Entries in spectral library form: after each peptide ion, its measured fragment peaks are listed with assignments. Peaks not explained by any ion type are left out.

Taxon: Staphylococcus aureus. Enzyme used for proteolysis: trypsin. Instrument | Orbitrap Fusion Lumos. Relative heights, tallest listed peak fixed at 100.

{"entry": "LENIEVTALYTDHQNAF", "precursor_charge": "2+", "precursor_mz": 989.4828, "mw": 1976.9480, "msms": [[110.070,5,"immonium H"],[136.074,4,"immonium Y"],[200.139,20,"internal NI-CO"],[215.138,13,"a2+"],[226.081,7,"internal EN-H2O"],[228.134,10,"internal NI"],[243.134,45,"b2+"],[244.093,10,"internal EN"],[340.148,7,"b3-NH3+"],[342.201,5,"internal IEV"],[354.142,6,"internal TDH"],[357.176,100,"b3+"],[482.200,7,"internal TDHQ"],[486.219,7,"internal ENIE"],[616.284,27,"y5+"],[714.282,7,"y6-NH3+"],[731.309,10,"y6+"],[832.359,15,"y7+"],[977.407,7,"y8-H2O+"],[995.422,35,"y8+"],[1179.548,13,"y10+"],[1280.592,53,"y11+"],[1491.684,12,"y13-NH3+"],[1508.702,33,"y13+"]]}
Confidence: almost certain, 99%

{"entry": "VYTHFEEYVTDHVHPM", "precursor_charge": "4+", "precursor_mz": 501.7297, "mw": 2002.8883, "msms": [[110.071,65,"immonium H"],[120.080,14,"immonium F"],[136.075,100,"immonium Y"],[235.119,6,"internal HP"],[235.144,29,"a2+"],[239.114,25,"internal TH"],[247.111,98,"y2+"],[249.123,5,"internal FE-CO"],[253.093,5,"internal DH"],[257.140,7,"internal HF-CO"],[263.139,5,"b2+"],[265.119,6,"internal YT"],[277.119,8,"internal FE"],[285.135,14,"internal HF"],[352.162,10,"internal DHV"],[354.142,17,"internal TDH"],[366.160,14,"y3-H2O+"],[384.170,31,"y3+"],[386.183,11,"internal THF"],[396.169,5,"internal HFE-H2O"],[402.179,19,"internal YTH"],[406.162,7,"internal FEE"],[414.177,6,"internal HFE"],[453.210,27,"internal VTDH"],[489.225,7,"internal DHVH"],[515.228,5,"internal THFE"],[543.221,12,"internal HFEE"],[549.247,10,"internal YTHF"],[620.305,11,"y5+"],[735.330,7,"y6+"],[836.376,32,"y7+"],[906.405,13,"b7+"],[935.445,6,"y8+"]]}
Confidence: almost certain, 99%

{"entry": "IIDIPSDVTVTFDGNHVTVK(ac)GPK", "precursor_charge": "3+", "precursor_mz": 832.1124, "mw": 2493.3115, "msms": [[129.102,4,"y1-H2O+"],[199.180,38,"a2+"],[201.122,12,"internal VT"],[227.175,19,"b2+"],[228.133,6,"internal K(ac)G"],[229.117,5,"internal ID"],[300.119,23,"internal PSD"],[301.188,8,"y3+"],[342.202,100,"b3+"],[399.187,13,"internal PSDV"],[471.293,14,"y4+"],[500.236,10,"internal PSDVT"],[671.408,12,"y6+"],[721.368,13,"y13++"],[770.479,10,"y7+"],[770.909,8,"y14++"],[821.438,6,"y15++"],[1078.600,24,"y10+"],[1193.635,23,"y11+"],[1340.704,40,"y12+"],[1441.746,61,"y13+"],[1540.821,22,"y14+"],[1641.848,14,"y15+"],[2040.037,74,"y19+"]]}
Confidence: highly likely, 90%